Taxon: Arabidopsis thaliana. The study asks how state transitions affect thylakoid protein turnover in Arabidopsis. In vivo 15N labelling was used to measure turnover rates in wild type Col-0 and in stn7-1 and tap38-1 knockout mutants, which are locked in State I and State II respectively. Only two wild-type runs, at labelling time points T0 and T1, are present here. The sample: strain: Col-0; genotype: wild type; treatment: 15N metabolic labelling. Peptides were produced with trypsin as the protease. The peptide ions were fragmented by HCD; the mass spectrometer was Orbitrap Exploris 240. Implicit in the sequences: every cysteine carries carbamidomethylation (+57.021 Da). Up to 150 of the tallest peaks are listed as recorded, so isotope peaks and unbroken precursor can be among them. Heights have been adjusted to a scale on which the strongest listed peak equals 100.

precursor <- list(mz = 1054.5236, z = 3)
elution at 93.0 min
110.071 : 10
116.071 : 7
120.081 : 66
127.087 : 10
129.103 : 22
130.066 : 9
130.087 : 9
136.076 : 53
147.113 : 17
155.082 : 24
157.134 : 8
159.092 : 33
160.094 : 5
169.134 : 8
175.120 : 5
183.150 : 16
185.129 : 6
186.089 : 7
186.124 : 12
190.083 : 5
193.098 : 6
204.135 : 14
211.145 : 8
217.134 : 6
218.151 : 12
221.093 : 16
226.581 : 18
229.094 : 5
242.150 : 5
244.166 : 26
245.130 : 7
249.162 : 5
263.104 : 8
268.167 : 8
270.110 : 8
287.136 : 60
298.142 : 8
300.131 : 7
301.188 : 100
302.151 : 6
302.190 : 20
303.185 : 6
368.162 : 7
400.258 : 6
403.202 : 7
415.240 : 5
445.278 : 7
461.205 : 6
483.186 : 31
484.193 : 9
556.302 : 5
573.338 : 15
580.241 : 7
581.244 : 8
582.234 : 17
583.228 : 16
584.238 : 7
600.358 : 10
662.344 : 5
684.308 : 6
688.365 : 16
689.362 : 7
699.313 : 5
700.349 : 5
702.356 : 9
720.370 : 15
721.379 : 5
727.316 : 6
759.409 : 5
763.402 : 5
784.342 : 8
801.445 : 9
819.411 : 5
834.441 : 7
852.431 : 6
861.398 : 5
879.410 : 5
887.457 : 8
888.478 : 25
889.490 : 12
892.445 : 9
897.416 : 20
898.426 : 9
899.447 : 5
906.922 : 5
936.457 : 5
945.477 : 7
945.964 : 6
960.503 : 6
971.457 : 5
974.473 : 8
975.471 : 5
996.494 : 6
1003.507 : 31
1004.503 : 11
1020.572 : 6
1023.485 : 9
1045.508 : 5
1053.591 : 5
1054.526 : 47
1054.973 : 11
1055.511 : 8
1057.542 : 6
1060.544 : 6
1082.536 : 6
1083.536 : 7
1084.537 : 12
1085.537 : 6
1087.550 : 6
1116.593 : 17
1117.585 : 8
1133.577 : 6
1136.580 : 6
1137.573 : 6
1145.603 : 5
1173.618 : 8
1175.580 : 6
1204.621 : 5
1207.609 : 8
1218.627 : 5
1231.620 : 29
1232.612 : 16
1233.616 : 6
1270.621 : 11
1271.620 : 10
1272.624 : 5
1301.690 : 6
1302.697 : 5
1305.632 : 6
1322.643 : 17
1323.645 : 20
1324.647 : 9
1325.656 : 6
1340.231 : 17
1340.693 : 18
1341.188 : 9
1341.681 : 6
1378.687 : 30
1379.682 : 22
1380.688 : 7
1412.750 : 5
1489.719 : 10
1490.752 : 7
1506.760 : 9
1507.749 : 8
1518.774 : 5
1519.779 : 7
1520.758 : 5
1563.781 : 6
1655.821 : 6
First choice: YGFDPFGLGKPAEYLQFDLDSLDQNLAK
Assignment confidence: tentative
Close rivals: YGFDPFGLGKPAEYLQFDIDSLDQNLAK, tentative
Leucine and isoleucine cannot be told apart here.
Identified fragments for the leading candidate: 120.08: Imm-F; 136.08: Imm-Y; 1054.53: precursor+++; 1003.51: y9; 483.19: b4; 1378.69: y12; 1231.62: y11; 888.48: y8; 129.10: y1-H2O; 1379.68: y12 iso1; 897.42: b8; 1116.59: y10; 147.11: y1; 688.37: y6; 221.09: b2; 1232.61: y11 iso1; 573.34: y5; 218.15: y2; 1004.50: y9 iso1; 1489.72: y13-NH3; 801.45: y7; 898.43: b8 iso1; 1023.49: b18++; 130.09: y1-NH3; 1506.76: y13; 892.45: b16++; 484.19: b4 iso1; 298.14: int. PAE; 784.34: b7; 1083.54: b10 iso1; 1490.75: y27-H2O++; 580.24: b5; 368.16: b3; 445.28: y4; 1380.69: y12 iso2; 1655.82: b15; 1233.62: y11 iso2; 727.32: b6; 461.21: int. PAEY; 1082.54: b10; 302.15: int. PFG; 193.10: a2; 879.41: b8-H2O; 699.31: a6; 819.41: b15-H2O++